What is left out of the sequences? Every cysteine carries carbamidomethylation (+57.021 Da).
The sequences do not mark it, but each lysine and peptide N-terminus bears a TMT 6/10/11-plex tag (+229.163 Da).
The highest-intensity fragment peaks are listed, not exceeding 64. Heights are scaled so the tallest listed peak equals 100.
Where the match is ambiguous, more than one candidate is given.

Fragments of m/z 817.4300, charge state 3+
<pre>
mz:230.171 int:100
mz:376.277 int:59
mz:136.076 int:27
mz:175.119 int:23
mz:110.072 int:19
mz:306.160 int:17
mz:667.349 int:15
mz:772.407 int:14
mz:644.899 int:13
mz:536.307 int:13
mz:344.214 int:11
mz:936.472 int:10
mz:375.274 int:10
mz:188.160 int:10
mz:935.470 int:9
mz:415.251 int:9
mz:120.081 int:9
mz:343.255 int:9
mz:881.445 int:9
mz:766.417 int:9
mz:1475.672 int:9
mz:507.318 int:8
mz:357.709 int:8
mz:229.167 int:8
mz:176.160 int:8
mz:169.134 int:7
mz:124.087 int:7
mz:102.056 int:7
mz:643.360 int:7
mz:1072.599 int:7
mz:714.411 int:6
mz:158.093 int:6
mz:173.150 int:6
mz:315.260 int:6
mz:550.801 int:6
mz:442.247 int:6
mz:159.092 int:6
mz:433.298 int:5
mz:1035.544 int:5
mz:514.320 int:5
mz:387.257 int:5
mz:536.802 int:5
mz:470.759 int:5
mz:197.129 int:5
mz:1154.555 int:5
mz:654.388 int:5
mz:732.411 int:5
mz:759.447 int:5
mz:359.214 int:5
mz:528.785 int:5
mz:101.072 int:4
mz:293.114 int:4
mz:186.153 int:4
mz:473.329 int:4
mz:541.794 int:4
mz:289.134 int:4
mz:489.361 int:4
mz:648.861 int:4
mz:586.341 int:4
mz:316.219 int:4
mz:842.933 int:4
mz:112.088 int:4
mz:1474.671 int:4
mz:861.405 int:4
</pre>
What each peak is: 376.28 [y_1 +K]; 536.31 [y_2 +C]; 667.35 [y_3 +M]; 766.42 [y_4 +V]; 881.45 [y_5 +D]; 1154.56 [y_7 +SW]; 344.21 [b_1 +N]; 714.41 [b_4 +RVD]; 357.71 [b_4++]; 550.80 [b_8++]; 648.86 [b_10++ +PV]; 842.93 [b_13++ +SWD]; 541.79 [b_8-H2O++]; 316.22 [a_1]; 112.09 [imm. R-NH3]; 159.09 [imm. W]; 230.17 [tag ion]
Best hit: NRVDTSPTPVSWDVMCK
Confidence in the match: 0.99
Alternatives: none in contention
Mods: only the fixed ones
Theoretical neutral mass: 2449.2499 Da
Precursor mass error: +7.4 ppm
Explained intensity: 42%
Bonds covered: 9 of 16
Observed mass: 2449.268 Da
Order not shown by the fragments: R2-D4, T5-T8, P9-V10, S11-W12

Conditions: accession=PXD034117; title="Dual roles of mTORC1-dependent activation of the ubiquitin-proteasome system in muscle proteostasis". Organism(s): Mus musculus. The sample: material: skeletal muscle. Proteolysis: trypsin. Measurements were performed with Q Exactive HF as the instrument.